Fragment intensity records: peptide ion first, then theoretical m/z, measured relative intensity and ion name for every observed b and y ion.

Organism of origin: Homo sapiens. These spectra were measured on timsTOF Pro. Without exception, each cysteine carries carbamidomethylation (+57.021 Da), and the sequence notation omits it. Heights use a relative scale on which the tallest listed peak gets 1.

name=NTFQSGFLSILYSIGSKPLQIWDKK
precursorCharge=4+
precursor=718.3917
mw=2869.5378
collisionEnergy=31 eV
275.208	0.559 y2
491.225	0.108 b4
576.314	0.108 y4
578.257	0.548 b5
650.375	0.742 y11^2
706.917	0.441 y12^2
750.433	1.000 y13^2
831.964	0.355 y14^2
888.506	0.237 y15^2
988.564	0.860 y17^2
1027.552	0.247 b19^2
1027.594	0.387 y8
1095.547	0.484 b10
1190.667	0.097 y21^2
1208.631	0.108 b11
1362.723	0.247 b24^2

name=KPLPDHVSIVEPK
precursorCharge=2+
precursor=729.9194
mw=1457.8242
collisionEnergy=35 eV
244.166	0.655 y2
339.239	0.517 b3
551.319	0.190 b5
672.393	0.207 y6
908.520	0.207 y8
987.562	0.483 b9
1086.631	0.724 b10
1120.600	0.155 y10
1215.673	1.000 b11
1233.684	0.811 y11
1330.737	0.328 y12

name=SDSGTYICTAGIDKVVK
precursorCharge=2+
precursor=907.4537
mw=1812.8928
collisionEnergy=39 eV
246.181	0.365 y2
290.098	0.231 b3
473.345	0.789 y4
588.372	1.000 y5
611.231	0.769 b6
724.315	0.365 b7
758.477	0.442 y7
829.514	0.865 y8
930.562	0.365 y9
1090.593	0.885 y10
1203.677	0.711 y11
1226.536	0.481 b12
1366.740	0.769 y12
1568.726	0.173 b15